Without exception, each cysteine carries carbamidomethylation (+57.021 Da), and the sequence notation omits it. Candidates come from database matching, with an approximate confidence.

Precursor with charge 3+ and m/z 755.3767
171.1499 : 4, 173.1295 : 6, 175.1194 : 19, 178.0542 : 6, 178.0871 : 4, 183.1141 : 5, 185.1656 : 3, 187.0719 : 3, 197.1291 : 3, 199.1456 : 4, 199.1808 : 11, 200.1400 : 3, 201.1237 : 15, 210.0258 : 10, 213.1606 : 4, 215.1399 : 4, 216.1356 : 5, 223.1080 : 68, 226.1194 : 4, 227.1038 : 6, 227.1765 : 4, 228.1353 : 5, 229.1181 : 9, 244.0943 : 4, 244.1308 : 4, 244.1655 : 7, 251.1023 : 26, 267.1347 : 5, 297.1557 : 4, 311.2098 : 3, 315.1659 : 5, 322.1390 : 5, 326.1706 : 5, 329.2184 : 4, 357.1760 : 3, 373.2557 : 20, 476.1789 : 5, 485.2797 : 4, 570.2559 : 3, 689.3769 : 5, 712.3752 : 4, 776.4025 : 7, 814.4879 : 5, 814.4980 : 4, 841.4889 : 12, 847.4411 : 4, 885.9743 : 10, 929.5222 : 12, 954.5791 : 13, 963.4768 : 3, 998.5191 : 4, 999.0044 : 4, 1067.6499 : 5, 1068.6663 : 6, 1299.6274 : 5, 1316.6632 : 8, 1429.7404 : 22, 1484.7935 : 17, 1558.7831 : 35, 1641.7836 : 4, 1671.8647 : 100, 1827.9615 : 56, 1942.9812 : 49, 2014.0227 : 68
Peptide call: SYADGVLELNASDDRGIDVVR
Match confidence: 99%
Other contenders: none in contention
Monoisotopic mass: 2263.1081 Da
Precursor error: +0.1 ppm
Matched intensity: 75%
Protein's organism: Saccharomyces cerevisiae
Assigned peaks: 1671.8647 (y15) | 223.1080 (a2) | 2014.0227 (y19) | 1827.9615 (y17) | 1942.9812 (y18) | 1558.7831 (y14) | 251.1023 (b2) | 1429.7404 (y13) | 373.2557 (y3) | 175.1194 (y1) | 201.1237 (int. ID-28) | 929.5222 (y8) | 885.9743 (y16^2) | 229.1181 (int. ID) | 1316.6632 (y12) | 1299.6274 (y12-17) | 228.1353 (int. LN) | 814.4879 (y7) | 322.1390 (b3) | 476.1789 (b5-18) | 244.0943 (int. ADG) | 999.0044 (y19-17^2) | 998.5191 (y19-18^2) | 171.1499 (int. VV-28) | 199.1456 (int. VV) | 213.1606 (int. VL) | 963.4768 (y18-17^2) | 357.1760 (int. ELN) | 185.1656 (int. VL-28) | 187.0719 (int. AD) | 200.1400 (int. LN-28)

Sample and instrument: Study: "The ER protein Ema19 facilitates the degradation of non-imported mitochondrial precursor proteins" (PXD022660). Organisms in this study: Chlamydomonas reinhardtii and Saccharomyces cerevisiae. Sample conditions: material: cell lysate; medium: full medium with 2% glucose; extract: GFP-Trap co-immunoprecipitation, on-bead tryptic digest. The protease here was trypsin. The spectra were recorded on Q Exactive HF. Fragment peaks have been charge-reduced to 1+ wherever their charge could be determined.